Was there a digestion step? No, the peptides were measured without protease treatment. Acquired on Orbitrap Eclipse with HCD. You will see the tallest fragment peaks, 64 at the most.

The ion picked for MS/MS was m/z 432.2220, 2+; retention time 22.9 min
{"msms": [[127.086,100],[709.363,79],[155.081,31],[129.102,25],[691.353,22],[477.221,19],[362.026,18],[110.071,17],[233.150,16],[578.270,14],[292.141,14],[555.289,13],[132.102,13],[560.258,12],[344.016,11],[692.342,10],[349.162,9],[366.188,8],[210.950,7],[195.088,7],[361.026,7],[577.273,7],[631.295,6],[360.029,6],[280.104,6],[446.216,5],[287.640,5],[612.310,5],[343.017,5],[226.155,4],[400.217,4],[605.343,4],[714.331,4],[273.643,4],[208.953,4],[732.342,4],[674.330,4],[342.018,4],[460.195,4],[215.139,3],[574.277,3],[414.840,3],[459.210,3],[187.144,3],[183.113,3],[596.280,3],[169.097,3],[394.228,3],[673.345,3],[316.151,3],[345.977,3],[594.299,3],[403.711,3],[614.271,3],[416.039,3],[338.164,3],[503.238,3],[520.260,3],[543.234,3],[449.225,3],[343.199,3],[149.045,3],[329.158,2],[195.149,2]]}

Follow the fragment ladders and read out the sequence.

The precursor ion (m/z 432.2220, charge 2+) has a neutral mass of 862.429 Da.

y-ion series, C-terminus onward, starting at 19.018 (water plus a proton):
y1 132.102: +113.084 = L/I
y2 233.150: +101.048 = T
y ion 555.289: +322.139 = residues not identified by this step
y ion 612.310: +57.021 = G
y ion 709.363: +97.053 = P
Whole peptide (MH+) minus the last y ion: 154.07 = maybe G + P; order not shown

From a start of one proton (1.007), the b ions read from the N-terminal end:
b2 155.081: +154.074 = maybe G + P; order not shown
b ion 446.216: +291.135 = maybe Q + Y; order not shown
b ion 503.238: +57.022 = G
b ion 631.295: +128.057 = Q
b ion 732.342: +101.047 = T
The whole peptide (MH+ - H2O) lies 113.08 above the last b ion, matching L/I

From b 446.216, y 555.289 and the neutral mass: 137.06 = H

Result: [gap 154.074]PGHGQTL, incomplete where a mass is shown. I and L are not distinguished.

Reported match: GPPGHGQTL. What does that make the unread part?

- GP: calculated 154.074, observed 154.074
Its calculated mass is 862.430 Da, and the precursor gives 862.429.

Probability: 99%
What each peak is: 132.10 is y1, 233.15 is y2, 555.29 is y5, 612.31 is y6, 709.36 is y7, 403.71 is y8++, 155.08 is b2, 446.22 is b5, 503.24 is b6, 631.30 is b7, 316.15 is b7++, 732.34 is b8, 215.14 is y2-H2O, 343.20 is y3-H2O, 400.22 is y4-H2O, 594.30 is y6-H2O, 691.35 is y7-H2O, 692.34 is y7-NH3, 614.27 is b7-NH3, 714.33 is b8-H2O, 127.09 is a2, 195.09 is internal GH, 292.14 is internal PGH, 349.16 is internal PGHG, 477.22 is internal PGHGQ, 574.28 is internal PPGHGQ, 578.27 is internal PGHGQT, 110.07 is H immonium